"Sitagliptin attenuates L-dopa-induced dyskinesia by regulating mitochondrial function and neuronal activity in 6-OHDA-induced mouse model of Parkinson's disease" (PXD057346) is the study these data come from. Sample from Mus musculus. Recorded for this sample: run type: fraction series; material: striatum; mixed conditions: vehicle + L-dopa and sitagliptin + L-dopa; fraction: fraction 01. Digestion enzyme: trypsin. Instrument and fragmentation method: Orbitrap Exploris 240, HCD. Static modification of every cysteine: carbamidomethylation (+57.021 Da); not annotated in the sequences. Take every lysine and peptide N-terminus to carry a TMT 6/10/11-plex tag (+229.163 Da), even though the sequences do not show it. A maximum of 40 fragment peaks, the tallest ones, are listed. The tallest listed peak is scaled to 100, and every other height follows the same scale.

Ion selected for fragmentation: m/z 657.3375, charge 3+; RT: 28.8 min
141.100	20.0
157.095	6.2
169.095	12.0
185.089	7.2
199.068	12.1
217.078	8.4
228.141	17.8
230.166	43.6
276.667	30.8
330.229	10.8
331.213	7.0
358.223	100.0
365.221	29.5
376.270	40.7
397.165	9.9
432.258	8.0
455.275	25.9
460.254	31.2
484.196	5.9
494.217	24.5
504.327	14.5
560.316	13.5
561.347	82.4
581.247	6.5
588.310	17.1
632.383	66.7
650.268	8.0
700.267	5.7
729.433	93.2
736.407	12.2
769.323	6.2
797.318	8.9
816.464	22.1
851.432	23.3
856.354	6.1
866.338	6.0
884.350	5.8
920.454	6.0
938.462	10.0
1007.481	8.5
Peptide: QPPPSDSSESPAGQK, confident, 99%
Modified residues: only the fixed ones; Calculated monoisotopic mass: 1969.0158 Da; Explained intensity: 80%; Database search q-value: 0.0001; Residues whose order the peaks leave open: P3-S5, S8-E9
Labelled peaks: 141.100 = internal PA-CO, 157.095 = internal PS-CO, 169.095 = internal PA, 185.089 = internal PS, 199.068 = internal SE-H2O, 217.078 = internal SE, 230.166 = intact tag, 330.229 = a1, 358.223 = b1, 365.221 = y5 2+, 376.270 = y1, 397.165 = internal PPSD, 455.275 = b2, 484.196 = internal PPSDS, 494.217 = internal PPPSD, 504.327 = y2, 561.347 = y3, 581.247 = internal PPPSDS, 632.383 = y4, 729.433 = y5, 736.407 = b5, 816.464 = y6, 851.432 = b6, 920.454 = b7-H2O, 938.462 = b7, 1007.481 = b8-H2O